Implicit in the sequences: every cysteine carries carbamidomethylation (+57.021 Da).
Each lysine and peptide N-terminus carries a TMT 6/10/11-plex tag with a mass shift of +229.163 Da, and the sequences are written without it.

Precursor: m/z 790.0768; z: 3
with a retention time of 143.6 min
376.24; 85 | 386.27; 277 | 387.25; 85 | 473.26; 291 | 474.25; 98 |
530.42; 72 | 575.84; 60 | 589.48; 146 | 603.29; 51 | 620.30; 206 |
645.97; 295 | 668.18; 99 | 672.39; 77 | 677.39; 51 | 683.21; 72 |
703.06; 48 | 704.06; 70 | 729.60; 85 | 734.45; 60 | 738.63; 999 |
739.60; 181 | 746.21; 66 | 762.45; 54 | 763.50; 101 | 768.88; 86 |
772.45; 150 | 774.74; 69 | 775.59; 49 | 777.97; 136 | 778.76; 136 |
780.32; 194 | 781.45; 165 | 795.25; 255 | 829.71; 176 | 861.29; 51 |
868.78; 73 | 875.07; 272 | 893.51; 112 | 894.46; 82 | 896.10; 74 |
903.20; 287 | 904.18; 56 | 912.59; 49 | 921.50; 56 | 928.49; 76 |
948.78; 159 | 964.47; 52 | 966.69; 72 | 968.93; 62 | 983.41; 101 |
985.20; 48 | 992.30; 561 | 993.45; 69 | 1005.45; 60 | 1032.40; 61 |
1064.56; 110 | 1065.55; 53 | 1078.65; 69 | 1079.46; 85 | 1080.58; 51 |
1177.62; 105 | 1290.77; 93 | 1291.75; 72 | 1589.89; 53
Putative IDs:
- LYTLDGGDIINALCFSPNR: 99%
Formula: C102[13C]4H167N26[15N]O32S
Error: -0.4 ppm
Explained intensity: 59%
Protein: Small ribosomal subunit protein RACK1 (RACK1, P63244)
Protein positions: 227-245
Precursor neutral mass: 2367.209 Da
Peptide ends: one end was not made by the enzyme
Assigned peaks:
| m/z | ion |
|---|---|
| 386.27 | y(3) |
| 387.25 | y(3) M+1 |
| 473.26 | y(4) |
| 474.25 | y(4) M+1 |
| 589.48 | b(9)^2+ |
| 603.29 | y(5)-17 |
| 620.30 | y(5) |
| 645.97 | b(10)^2+ |
| 703.06 | b(11)^2+ |
| 729.60 | b(12)-18^2+ |
| 738.63 | b(12)^2+ |
| 780.32 | y(6) |
| 795.25 | b(13)^2+ |
| 875.07 | b(14)^2+ |
| 893.51 | y(7) |
| 894.46 | y(7) M+1 |
| 921.50 | a(7) |
| 948.78 | b(15)^2+ |
| 964.47 | y(8) |
| 992.30 | b(16)^2+ |
| 1064.56 | b(8) |
| 1065.55 | b(8) M+1 |
| 1078.65 | y(9) |
| 1177.62 | b(9) |
| 1290.77 | b(10) |
| 1291.75 | b(10) M+1 |

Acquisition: The sample originates from Homo sapiens. Experimental condition: fraction: 2. The peptides result from digestion with trypsin. Instrument: Orbitrap Fusion Lumos, CID. Fragment m/z values are accurate only to about 0.5.